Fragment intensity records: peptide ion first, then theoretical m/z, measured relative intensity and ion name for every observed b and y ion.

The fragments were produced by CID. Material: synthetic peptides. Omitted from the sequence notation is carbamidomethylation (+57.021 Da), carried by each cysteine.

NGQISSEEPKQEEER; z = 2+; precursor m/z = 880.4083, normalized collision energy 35
'300.130','110' (b3)
'304.162','90' (y2)
'413.214','56' (b4)
'433.204','66' (y3)
'458.230','11' (y7^2)
'500.246','19' (b5)
'562.247','91' (y4)
'587.273','19' (y9^2)
'587.278','19' (b6)
'630.789','15' (y10^2)
'664.310','15' (b12^2)
'674.305','153' (y11^2)
'690.305','110' (y5)
'716.321','28' (b7)
'728.831','3' (b13^2)
'730.847','188' (y12^2)
'793.352','22' (b14^2)
'794.876','40' (y13^2)
'818.400','40' (y6)
'823.387','82' (y14^2)
'845.364','104' (b8)
'915.453','999' (y7)
'942.416','2' (b9)
'1044.496','312' (y8)
'1070.511','16' (b10)
'1173.538','145' (y9)
'1198.570','39' (b11)
'1260.570','233' (y10)
'1327.612','54' (b12)
'1347.602','480' (y11)
'1456.655','80' (b13)
'1460.686','114' (y12)
'1585.698','39' (b14)
'1588.745','3' (y13)
'1645.766','1' (y14)

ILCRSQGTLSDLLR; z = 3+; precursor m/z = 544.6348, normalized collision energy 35
'175.119','9' (y1)
'201.147','3' (y3^2)
'227.175','80' (b2)
'258.661','1' (y4^2)
'272.157','6' (b4^2)
'288.203','15' (y2)
'302.177','7' (y5^2)
'315.673','3' (b5^2)
'358.719','27' (y6^2)
'379.703','28' (b6^2)
'387.206','15' (b3)
'401.287','48' (y3)
'408.213','8' (b7^2)
'409.243','12' (y7^2)
'437.753','4' (y8^2)
'458.737','84' (b8^2)
'501.783','59' (y9^2)
'515.279','84' (b9^2)
'516.314','112' (y4)
'543.307','1' (b4)
'558.795','10' (b10^2)
'603.346','299' (y5)
'616.309','28' (b11^2)
'623.349','54' (y11^2)
'630.339','8' (b5)
'672.851','10' (b12^2)
'703.364','999' (y12^2)
'716.430','120' (y6)
'729.393','10' (b13^2)
'758.398','26' (b6)
'759.906','181' (y13^2)
'815.419','16' (b7)
'817.478','24' (y7)
'874.499','47' (y8)
'916.467','34' (b8)
'1002.558','1' (y9)
'1029.551','3' (b9)
'1089.590','1' (y10)
'1231.610','1' (b11)
'1344.694','1' (b12)

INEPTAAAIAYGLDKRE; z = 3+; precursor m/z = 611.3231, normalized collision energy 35
'216.632','5' (y3^2)
'228.134','83' (b2)
'304.162','2' (y2)
'357.177','122' (b3)
'359.198','4' (y6^2)
'432.257','28' (y3)
'440.730','2' (y7^2)
'454.230','2' (b4)
'476.248','7' (y8^2)
'532.790','10' (y9^2)
'547.283','3' (y4)
'555.277','2' (b5)
'568.309','55' (y10^2)
'603.828','13' (y11^2)
'626.314','2' (b6)
'639.346','30' (y12^2)
'660.367','1' (y5)
'689.870','149' (y13^2)
'697.352','2' (b7)
'717.389','5' (y6)
'738.396','725' (y14^2)
'768.389','4' (b8)
'802.918','999' (y15^2)
'859.939','329' (y16^2)
'880.452','4' (y7)
'881.473','4' (b9)
'951.489','3' (y8)
'952.510','4' (b10)
'1064.573','2' (y9)
'1115.573','1' (b11)
'1135.611','1' (y10)
'1172.595','1' (b12)
'1206.648','1' (y11)
'1285.679','1' (b13)
'1400.706','2' (b14)

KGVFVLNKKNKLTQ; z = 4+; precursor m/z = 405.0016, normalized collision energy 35
'143.100','1' (b3^2)
'147.076','41' (y1)
'186.124','2' (b2)
'216.634','6' (b4^2)
'244.485','1' (y6^3)
'245.155','3' (y4^2)
'248.124','13' (y2)
'266.168','6' (b5^2)
'285.192','29' (b3)
'287.184','1' (y7^3)
'296.188','1' (b8^3)
'302.177','13' (y5^2)
'322.710','11' (b6^2)
'325.198','10' (y8^3)
'361.208','10' (y3)
'362.893','218' (y9^3)
'376.901','5' (b10^3)
'379.732','4' (b7^2)
'395.915','50' (y10^3)
'419.599','13' (b11^3)
'430.272','29' (y7^2)
'432.261','245' (b4)
'443.779','11' (b8^2)
'444.938','41' (y11^3)
'457.294','31' (b12^3)
'487.293','367' (y8^2)
'490.977','295' (b13^3)
'496.968','406' (y13^3)
'507.827','118' (b9^2)
'531.329','134' (b5)
'543.835','999' (y9^2)
'564.848','2' (b10^2)
'593.369','116' (y10^2)
'603.346','19' (y5)
'644.413','8' (b6)
'666.904','63' (y11^2)
'685.438','5' (b12^2)
'731.441','9' (y6)
'735.961','1' (b13^2)
'859.536','3' (y7)
'886.551','2' (b8)

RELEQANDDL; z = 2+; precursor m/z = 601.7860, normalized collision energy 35
'247.129','161' (y2)
'286.151','42' (b2)
'362.156','91' (y3)
'364.190','47' (b6^2)
'399.235','213' (b3)
'421.212','91' (b7^2)
'476.199','204' (y4)
'478.725','97' (b8^2)
'528.278','535' (b4)
'536.239','999' (b9^2)
'547.236','286' (y5)
'656.336','470' (b5)
'675.294','220' (y6)
'727.373','387' (b6)
'804.337','86' (y7)
'841.416','251' (b7)
'917.421','25' (y8)
'956.443','245' (b8)
'1046.464','1' (y9)
'1071.470','153' (b9)

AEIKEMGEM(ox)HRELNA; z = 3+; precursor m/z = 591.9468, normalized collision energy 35
'201.087','208' (b2)
'204.098','87' (y2)
'286.158','54' (b5^2)
'314.171','77' (b3)
'317.182','15' (y3)
'370.196','120' (y6^2)
'380.189','15' (b7^2)
'442.266','53' (b4)
'443.714','500' (y7^2)
'446.225','40' (y4)
'508.235','100' (y8^2)
'518.228','303' (b9^2)
'536.746','204' (y9^2)
'586.757','3' (b10^2)
'602.266','383' (y10^2)
'602.326','383' (y5)
'664.808','258' (b11^2)
'666.787','721' (y11^2)
'702.349','72' (b6)
'729.329','263' (b12^2)
'730.835','664' (y12^2)
'739.385','296' (y6)
'759.371','38' (b7)
'785.871','964' (b13^2)
'787.377','999' (y13^2)
'842.893','678' (b14^2)
'851.898','135' (y14^2)
'886.420','40' (y7)
'888.413','301' (b8)
'1015.463','1' (y8)
'1035.448','425' (b9)
'1072.484','13' (y9)
'1203.525','8' (y10)
'1332.567','2' (y11)

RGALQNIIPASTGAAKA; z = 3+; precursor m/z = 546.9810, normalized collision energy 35
'209.126','1' (y5^2)
'214.130','1' (b2)
'218.150','16' (y2)
'259.650','1' (y6^2)
'263.658','4' (b5^2)
'285.167','1' (b3)
'289.187','4' (y3)
'303.166','1' (y7^2)
'320.680','34' (b6^2)
'360.224','7' (y4)
'377.222','398' (b7^2)
'387.211','601' (y9^2)
'398.251','11' (b4)
'417.246','19' (y5)
'433.764','914' (b8^2)
'443.753','93' (y10^2)
'482.290','17' (b9^2)
'500.295','2' (y11^2)
'517.809','426' (b10^2)
'526.310','19' (b5)
'557.317','2' (y12^2)
'561.325','7' (b11^2)
'605.325','17' (y7)
'611.849','11' (b12^2)
'621.346','1' (y13^2)
'640.353','101' (b6)
'640.359','101' (b13^2)
'675.878','32' (b14^2)
'676.362','32' (y8)
'677.888','1' (y14^2)
'711.397','76' (b15^2)
'713.407','3' (y15^2)
'741.917','2' (y16^2)
'753.437','354' (b7)
'773.415','999' (y9)
'775.444','270' (b16^2)
'866.521','251' (b8)
'886.499','84' (y10)
'963.573','1' (b9)
'999.583','1' (y11)
'1034.611','1' (b10)
'1113.626','1' (y12)